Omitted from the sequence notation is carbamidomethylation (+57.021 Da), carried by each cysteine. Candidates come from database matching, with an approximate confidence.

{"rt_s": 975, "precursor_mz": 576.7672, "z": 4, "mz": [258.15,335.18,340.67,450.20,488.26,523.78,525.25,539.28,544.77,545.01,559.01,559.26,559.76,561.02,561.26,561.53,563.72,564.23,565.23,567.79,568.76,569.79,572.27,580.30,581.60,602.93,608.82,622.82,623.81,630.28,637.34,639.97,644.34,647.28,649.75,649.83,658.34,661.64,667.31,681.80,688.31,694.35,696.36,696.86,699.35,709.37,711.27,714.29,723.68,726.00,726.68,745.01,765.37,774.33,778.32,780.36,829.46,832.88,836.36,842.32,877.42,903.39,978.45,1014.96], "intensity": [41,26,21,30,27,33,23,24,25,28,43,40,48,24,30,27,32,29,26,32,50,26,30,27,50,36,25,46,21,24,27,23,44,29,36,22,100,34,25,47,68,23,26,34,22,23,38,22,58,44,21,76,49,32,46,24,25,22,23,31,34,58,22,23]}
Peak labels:
335.18,y3
450.20,y4
488.26,b13³⁺
523.78,b10-NH3²⁺
559.01,y19⁴⁺
559.26,y19⁴⁺+i
563.72,y9²⁺
564.23,y5
572.27,prec-H2O⁴⁺
647.28,y6-CH4SO
649.75,y11²⁺
649.83,b12-NH3²⁺
658.34,b12²⁺
688.31,y17³⁺
711.27,y6
726.00,y18³⁺
745.01,y19³⁺
778.32,y7-CH4SO
842.32,y7
903.39,y15²⁺
Top candidate: AGIEKHELKGDHFMM[Oxidation]NDGMK
Est. probability: 90%
Alternatives: AGIEKHELKGDHFM[Oxidation]MNDGMK, probability 5%
Calculated mass: 2303.0497 Da | Mass error: -4.3 ppm | Share of listed intensity explained: 38% | Bonds covered: 12 of 19 | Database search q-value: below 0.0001 | Observed mass: 2303.040 Da

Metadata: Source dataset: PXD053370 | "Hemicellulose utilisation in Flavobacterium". Sample organism: Flavobacterium sp. F52. Cultures harvested at mid-late growth, lysed by boiling in LDS buffer, single SDS-PAGE gel band excised, reduced/alkylated, trypsin digested; nanoLC-ESI-MS/MS on Orbitrap Fusion, 60 min gradient, 25 cm column; MaxQuant LFQ. The digestion used trypsin. Spectra were acquired on Orbitrap Fusion.